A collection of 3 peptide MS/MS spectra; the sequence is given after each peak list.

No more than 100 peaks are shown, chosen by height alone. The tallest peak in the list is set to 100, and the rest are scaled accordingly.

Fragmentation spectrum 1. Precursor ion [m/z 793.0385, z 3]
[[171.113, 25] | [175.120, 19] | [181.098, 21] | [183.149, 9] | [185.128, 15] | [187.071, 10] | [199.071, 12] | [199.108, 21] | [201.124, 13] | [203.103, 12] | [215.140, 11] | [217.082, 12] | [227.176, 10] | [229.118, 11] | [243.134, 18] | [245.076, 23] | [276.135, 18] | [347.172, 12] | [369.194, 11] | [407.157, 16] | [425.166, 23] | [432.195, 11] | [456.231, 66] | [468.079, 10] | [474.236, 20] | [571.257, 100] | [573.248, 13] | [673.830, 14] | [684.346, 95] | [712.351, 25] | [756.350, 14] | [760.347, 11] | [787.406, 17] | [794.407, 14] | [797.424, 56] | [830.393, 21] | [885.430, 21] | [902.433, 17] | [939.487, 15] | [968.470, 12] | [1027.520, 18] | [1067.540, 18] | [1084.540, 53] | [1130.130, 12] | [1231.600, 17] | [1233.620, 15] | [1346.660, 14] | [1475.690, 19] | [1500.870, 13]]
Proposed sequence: EDPTFQALEDFGTELIDSGHR 99%
Modifications: none
Chemical formula: C103H153N27O38
Monoisotopic mass: 2376.0870 Da
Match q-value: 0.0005
Organism: Mus musculus
Annotation:
- 171.113: PT-28 internal
- 175.120: y1
- 181.098: PT-18 internal
- 185.128: AL internal
- 199.108: PT internal
- 201.124: ID-28 internal
- 215.140: LE-28 internal
- 217.082: a2
- 227.176: LI internal
- 229.118: ID internal
- 243.134: LE internal
- 245.076: b2
- 276.135: FQ internal
- 347.172: FQA internal
- 369.194: y3
- 425.166: b4-18
- 456.231: y4
- 474.236: PTFQ internal
- 571.257: y5
- 673.830: y12^2
- 684.346: y6
- 797.424: y7
- 830.393: y15^2
- 885.430: y16-18^2
- 902.433: b8
- 1027.520: y9
- 1084.540: y10
- 1231.600: y11
- 1346.660: y12
- 1475.690: y13

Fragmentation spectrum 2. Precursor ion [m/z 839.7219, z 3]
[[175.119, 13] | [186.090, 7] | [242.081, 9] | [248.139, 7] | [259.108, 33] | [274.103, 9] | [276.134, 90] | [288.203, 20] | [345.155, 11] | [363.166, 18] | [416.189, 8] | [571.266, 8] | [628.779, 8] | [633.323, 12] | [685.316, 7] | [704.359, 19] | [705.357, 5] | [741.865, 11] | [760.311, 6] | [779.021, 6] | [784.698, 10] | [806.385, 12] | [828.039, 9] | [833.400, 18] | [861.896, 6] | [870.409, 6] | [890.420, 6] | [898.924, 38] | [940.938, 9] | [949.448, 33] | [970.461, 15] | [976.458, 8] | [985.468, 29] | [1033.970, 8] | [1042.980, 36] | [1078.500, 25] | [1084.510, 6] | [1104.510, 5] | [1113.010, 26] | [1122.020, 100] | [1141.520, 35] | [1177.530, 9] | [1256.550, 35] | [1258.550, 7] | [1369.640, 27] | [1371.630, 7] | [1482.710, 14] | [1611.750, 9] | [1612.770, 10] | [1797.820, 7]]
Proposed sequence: FQSADATGQELLDGNHEASEEIR 99%
Modifications: none
Chemical formula: C104H161N31O42
Monoisotopic mass: 2516.1415 Da
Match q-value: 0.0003
Organism: Mus musculus
Annotation:
- 175.119: y1
- 248.139: a2
- 259.108: b2-17
- 274.103: SAD internal
- 276.134: b2
- 288.203: y2
- 345.155: b3-18
- 363.166: b3
- 416.189: b4-18
- 571.266: y10^2
- 628.779: y11^2
- 633.323: y5
- 685.316: y12^2
- 704.359: y6
- 705.357: y6 isotope
- 741.865: y13^2
- 806.385: y14^2
- 833.400: y7
- 861.896: y15-17^2
- 870.409: y15^2
- 890.420: y16-17^2
- 898.924: y16^2
- 940.938: y17-17^2
- 949.448: y17^2
- 970.461: y8
- 976.458: y18-17^2
- 1033.970: y19-17^2
- 1084.510: y9
- 1113.010: y21-17^2
- 1141.520: y10
- 1256.550: y11
- 1369.640: y12
- 1482.710: y13
- 1611.750: y14

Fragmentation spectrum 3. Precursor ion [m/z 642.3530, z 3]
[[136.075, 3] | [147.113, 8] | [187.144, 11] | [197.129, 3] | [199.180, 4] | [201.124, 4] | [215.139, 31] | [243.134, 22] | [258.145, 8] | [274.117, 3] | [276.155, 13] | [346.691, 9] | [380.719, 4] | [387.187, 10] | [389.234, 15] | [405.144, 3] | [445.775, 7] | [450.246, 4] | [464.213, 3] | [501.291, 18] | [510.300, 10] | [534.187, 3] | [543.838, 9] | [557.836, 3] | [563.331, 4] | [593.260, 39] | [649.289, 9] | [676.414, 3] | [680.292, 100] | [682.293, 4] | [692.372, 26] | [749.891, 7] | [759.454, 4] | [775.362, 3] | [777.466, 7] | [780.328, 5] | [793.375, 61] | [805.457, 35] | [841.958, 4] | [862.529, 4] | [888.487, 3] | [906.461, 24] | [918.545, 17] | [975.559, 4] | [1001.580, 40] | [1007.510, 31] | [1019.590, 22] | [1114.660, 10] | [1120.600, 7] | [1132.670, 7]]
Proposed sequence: LEALHQILTLLSGMEEK 99%
Modifications: none
Chemical formula: C85H145N21O27S
Monoisotopic mass: 1924.0339 Da
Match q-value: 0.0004
Organism: Mus musculus
Annotation:
- 147.113: y1
- 201.124: LS internal
- 215.139: a2
- 243.134: b2
- 258.145: y2-18
- 276.155: y2
- 346.691: b6^2
- 387.187: y3-18
- 405.144: SGME internal
- 450.246: ALHQ internal
- 501.291: b9-18^2
- 510.300: b9^2
- 557.836: b10-18^2
- 593.260: y5
- 680.292: y6
- 692.372: b6
- 775.362: y7-18
- 777.466: a7
- 793.375: y7
- 805.457: b7
- 841.958: y15^2
- 906.461: y8
- 918.545: b8
- 1001.580: b9-18
- 1007.510: y9
- 1019.590: b9
- 1114.660: b10-18
- 1120.600: y10
- 1132.670: b10

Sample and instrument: The sample under study is from Mus musculus. Cleaved with trypsin. Instrument | Q Exactive.